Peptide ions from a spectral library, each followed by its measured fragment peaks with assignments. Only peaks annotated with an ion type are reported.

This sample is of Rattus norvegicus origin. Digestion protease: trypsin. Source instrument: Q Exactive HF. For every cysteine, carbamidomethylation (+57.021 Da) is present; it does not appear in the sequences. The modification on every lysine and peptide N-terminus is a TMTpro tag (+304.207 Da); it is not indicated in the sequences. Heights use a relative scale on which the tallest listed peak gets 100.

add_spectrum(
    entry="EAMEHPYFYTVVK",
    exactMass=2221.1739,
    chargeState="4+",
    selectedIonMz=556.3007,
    peaks=[
    (110.071, 25, "imm. H"),
    (120.081, 17, "imm. F"),
    (136.076, 28, "imm. Y"),
    (233.129, 9, "PY-CO internal"),
    (261.124, 11, "PY internal"),
    (305.215, 9, "cleaved tag"),
    (408.192, 8, "PYF internal"),
    (434.257, 4, "b1"),
    (451.320, 100, "y1"),
    (505.295, 4, "b2"),
    (550.389, 56, "y2"),
    (636.336, 6, "b3"),
    (649.457, 6, "y3"),
    (765.378, 39, "b4"),
    (874.442, 16, "a5"),
    (902.436, 86, "b5"),
    (999.489, 12, "b6"),
    (1134.558, 32, "a7"),
    (1162.553, 49, "b7"),
    (1281.627, 34, "a8"),
    (1309.622, 62, "b8"),
    (1444.690, 14, "a9"),
    (1472.681, 18, "b9"),
    (1555.722, 61, "b10-H2O"),
    (1573.730, 4, "b10")
]
)
Confidence in the match: very strong

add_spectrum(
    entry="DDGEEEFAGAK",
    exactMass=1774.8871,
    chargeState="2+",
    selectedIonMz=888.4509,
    peaks=[
    (120.081, 1, "imm. F"),
    (305.215, 6, "cleaved tag"),
    (420.241, 8, "b1"),
    (451.320, 15, "y1"),
    (522.357, 5, "y2"),
    (535.269, 14, "b2"),
    (579.379, 18, "y3"),
    (592.289, 2, "b3"),
    (650.416, 13, "y4"),
    (693.338, 3, "a4"),
    (721.333, 7, "b4"),
    (797.485, 11, "y5"),
    (822.384, 3, "a5"),
    (850.375, 10, "b5"),
    (926.526, 6, "y6"),
    (951.424, 4, "a6"),
    (979.418, 19, "b6"),
    (1055.571, 5, "y7"),
    (1098.492, 5, "a7"),
    (1108.476, 1, "b7-H2O"),
    (1126.487, 18, "b7"),
    (1169.535, 1, "a8"),
    (1184.612, 1, "y8"),
    (1197.525, 18, "b8"),
    (1241.635, 11, "y9"),
    (1254.547, 9, "b9"),
    (1297.590, 2, "a10"),
    (1325.582, 10, "b10"),
    (1338.645, 1, "y10-H2O"),
    (1356.664, 5, "y10"),
    (1775.894, 100, "precursor")
]
)
Confidence in the match: very strong

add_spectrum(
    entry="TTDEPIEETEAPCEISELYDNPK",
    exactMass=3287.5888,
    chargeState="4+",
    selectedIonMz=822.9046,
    peaks=[
    (136.076, 11, "imm. Y"),
    (183.149, 6, "PI-CO internal"),
    (211.144, 3, "PI internal"),
    (213.087, 4, "ET-H2O internal"),
    (230.096, 3, "PC-CO internal"),
    (231.098, 5, "ET internal"),
    (258.090, 14, "PC internal"),
    (305.215, 4, "cleaved tag"),
    (324.119, 6, "DEP-H2O internal"),
    (340.187, 9, "EPI internal"),
    (342.130, 7, "DEP internal"),
    (387.133, 23, "PCE internal"),
    (406.262, 3, "b1"),
    (451.320, 19, "y1"),
    (458.171, 3, "EAPC internal"),
    (469.229, 3, "EPIE internal"),
    (500.217, 14, "PCEI internal"),
    (507.310, 3, "b2"),
    (548.373, 75, "y2"),
    (587.250, 4, "PCEIS internal"),
    (622.337, 18, "b3"),
    (662.417, 16, "y3"),
    (716.293, 7, "PCEISE internal"),
    (723.385, 5, "a4"),
    (733.370, 4, "b4-H2O"),
    (751.380, 100, "b4"),
    (777.443, 16, "y4"),
    (830.422, 3, "b5-H2O"),
    (848.432, 25, "b5"),
    (933.522, 8, "a6"),
    (940.507, 18, "y5"),
    (943.507, 3, "b6-H2O"),
    (961.517, 45, "b6"),
    (1053.591, 8, "y6"),
    (1090.560, 23, "b7"),
    (1182.633, 4, "y7"),
    (1219.604, 9, "b8"),
    (1269.666, 11, "y8"),
    (1302.640, 5, "b9-H2O"),
    (1320.652, 4, "b9"),
    (1431.684, 5, "b10-H2O"),
    (1449.693, 5, "b10"),
    (1502.720, 3, "b11-H2O"),
    (1520.731, 8, "b11"),
    (1751.854, 4, "y12-NH3"),
    (1768.872, 8, "y12")
]
)
Confidence in the match: very strong

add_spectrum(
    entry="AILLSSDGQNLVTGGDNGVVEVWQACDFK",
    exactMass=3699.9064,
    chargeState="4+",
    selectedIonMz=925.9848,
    peaks=[
    (120.081, 16, "imm. F"),
    (159.092, 24, "imm. W"),
    (200.140, 36, "NL-CO internal"),
    (228.134, 40, "NL internal"),
    (305.215, 17, "cleaved tag"),
    (376.252, 16, "b1"),
    (451.321, 64, "y1"),
    (489.336, 30, "b2"),
    (598.389, 49, "y2"),
    (602.421, 64, "b3"),
    (713.417, 31, "y3"),
    (715.505, 100, "b4"),
    (784.525, 14, "b5-H2O"),
    (802.537, 49, "b5"),
    (871.557, 14, "b6-H2O"),
    (873.446, 58, "y4"),
    (944.484, 77, "y5"),
    (1004.595, 35, "b7"),
    (1055.516, 15, "y6-NH3"),
    (1061.620, 21, "b8"),
    (1072.542, 35, "y6"),
    (1189.677, 24, "b9"),
    (1258.617, 56, "y7"),
    (1286.698, 21, "b10-NH3"),
    (1303.720, 62, "b10"),
    (1357.692, 15, "y8"),
    (1486.731, 16, "y9"),
    (1585.802, 14, "y10")
]
)
Confidence in the match: very strong

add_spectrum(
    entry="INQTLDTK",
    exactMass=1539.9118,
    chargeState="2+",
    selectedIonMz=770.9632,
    peaks=[
    (305.215, 12, "cleaved tag"),
    (418.298, 2, "b1"),
    (451.320, 14, "y1"),
    (504.347, 4, "a2"),
    (532.342, 8, "b2"),
    (552.368, 13, "y2"),
    (761.450, 14, "b4"),
    (780.480, 8, "y4"),
    (989.560, 16, "b6"),
    (1009.586, 9, "y6"),
    (1090.607, 6, "b7"),
    (1540.920, 100, "precursor")
]
)
Confidence in the match: strong